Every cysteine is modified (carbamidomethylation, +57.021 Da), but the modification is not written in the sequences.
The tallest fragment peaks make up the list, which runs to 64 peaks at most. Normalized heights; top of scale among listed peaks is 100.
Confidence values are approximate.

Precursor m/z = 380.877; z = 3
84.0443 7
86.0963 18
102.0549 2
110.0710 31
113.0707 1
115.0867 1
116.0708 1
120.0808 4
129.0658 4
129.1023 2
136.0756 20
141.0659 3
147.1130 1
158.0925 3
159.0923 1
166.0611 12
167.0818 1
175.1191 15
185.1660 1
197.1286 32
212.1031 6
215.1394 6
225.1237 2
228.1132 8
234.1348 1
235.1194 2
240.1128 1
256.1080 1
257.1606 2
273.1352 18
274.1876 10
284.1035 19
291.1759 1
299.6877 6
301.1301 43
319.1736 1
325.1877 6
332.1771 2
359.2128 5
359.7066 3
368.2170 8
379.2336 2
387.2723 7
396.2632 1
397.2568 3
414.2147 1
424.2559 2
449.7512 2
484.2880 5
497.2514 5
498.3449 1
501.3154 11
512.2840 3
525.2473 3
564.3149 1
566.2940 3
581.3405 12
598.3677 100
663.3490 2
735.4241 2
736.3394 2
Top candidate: ELYHPNLVR, near certain
Intensity explained: 74%; Cleavages seen: 7 of 8; Source protein: C2H2-type domain-containing protein (TGME49_293630, A0A125YPX6); Location: 149-157
Ions assigned:
mz,ion
598.3677,y5
301.1301,int. YH
110.0710,immonium H
136.0756,immonium Y
86.0963,immonium L/I
273.1352,int. YH-28
175.1191,y1
581.3405,y5-17
501.3154,y4
274.1876,y2
368.2170,y6^2
84.0443,immonium E-18
387.2723,y3
215.1394,a2
212.1031,int. PN
325.1877,int. PNL
299.6877,y5^2
484.2880,y4-17
525.2473,b4-18
158.0925,y1-17
359.7066,y6-17^2
736.3394,b6-18
257.1606,y2-17
225.1237,b2-18
235.1194,int. HP
424.2559,int. PNLV
102.0549,a1
735.4241,y6
449.7512,y7^2
291.1759,y5-17^2
414.2147,int. LYH

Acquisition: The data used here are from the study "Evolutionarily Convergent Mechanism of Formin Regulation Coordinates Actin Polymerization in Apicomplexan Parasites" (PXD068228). The sample analysed here came from Toxoplasma gondii ME49. Experimental condition: strain: ME49; extract: in-gel tryptic digest. For digestion, trypsin was used. Note that the instrument was Orbitrap Eclipse.